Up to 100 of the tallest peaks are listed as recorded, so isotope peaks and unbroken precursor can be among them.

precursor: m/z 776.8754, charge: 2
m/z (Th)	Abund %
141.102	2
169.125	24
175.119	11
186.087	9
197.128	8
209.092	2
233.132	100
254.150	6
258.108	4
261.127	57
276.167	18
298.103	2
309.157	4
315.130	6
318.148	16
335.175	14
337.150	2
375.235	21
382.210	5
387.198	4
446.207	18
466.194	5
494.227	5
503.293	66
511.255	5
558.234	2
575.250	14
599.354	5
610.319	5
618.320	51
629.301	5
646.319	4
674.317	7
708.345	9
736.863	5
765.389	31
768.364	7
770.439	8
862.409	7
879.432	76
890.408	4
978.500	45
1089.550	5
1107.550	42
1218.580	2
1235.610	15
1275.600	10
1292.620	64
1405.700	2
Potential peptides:
1. M[Oxidation]LGQEVNFN[Deamidated]QVTR [98%]
Chemical formula: C65H105N19O23S | Calculated monoisotopic mass: 1551.7351 Da | Precursor error: +0.7 ppm | Precursor neutral mass: 1551.736 Da
Matched peaks: 175.119 is y1, 186.087 is internal-GQ, 197.128 is b2-64, 233.132 is a2, 254.150 is b3-64, 258.108 is internal-QE, 261.127 is b2, 276.167 is y2, 315.130 is internal-GQE, 318.148 is b3, 375.235 is y3, 382.210 is b4-64, 446.207 is b4, 503.293 is y4, 511.255 is b5-64, 575.250 is b5, 610.319 is b6-64, 618.320 is y5, 646.319 is a6, 674.317 is b6, 765.389 is y6, 768.364 is precursor-17(2+), 862.409 is y7-17, 879.432 is y7, 978.500 is y8, 1107.550 is y9, 1218.580 is y10-17, 1235.610 is y10, 1275.600 is y11-17, 1292.620 is y11, 1405.700 is y12

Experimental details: Species sampled: Xenopus laevis. Stage 16 embryo lysates; FOLR1 immunoprecipitation with cross-linked protein G beads; short SDS-PAGE run; in-gel trypsin digestion; nanoLC C18 separation on Q Exactive Plus; top 15 HCD data-dependent acquisition; X! Tandem search. Enzyme: trypsin.